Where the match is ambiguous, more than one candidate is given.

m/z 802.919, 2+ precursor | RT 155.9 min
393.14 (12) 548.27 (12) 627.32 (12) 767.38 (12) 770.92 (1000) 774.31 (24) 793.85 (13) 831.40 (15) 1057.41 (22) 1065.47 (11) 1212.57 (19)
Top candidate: (+229.16)-YFSFPGELLM(+15.99)R (strong)
Mods: a TMT 6/10/11-plex tag on the N-terminus and oxidation on M10; Molecular formula: C73[13C]4H114N15[15N]O19S; Calculated monoisotopic mass: 1603.8271 Da; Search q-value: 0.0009; Order not fixed by the main ion series: P5-E7, L8-R11
Labelled peaks: [(774.31, "b4"), (1057.41, "b7"), (1212.57, "y10"), (831.40, "y7"), (627.32, "b3"), (393.14, "b1"), (548.27, "y4"), (1065.47, "y9")]

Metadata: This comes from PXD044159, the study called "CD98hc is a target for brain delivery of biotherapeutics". The sample analysed here came from Homo sapiens. The protease here was trypsin. The instrument in this experiment was Orbitrap Fusion; ions were fragmented by CID. Fragment tolerance: 0.5 m/z.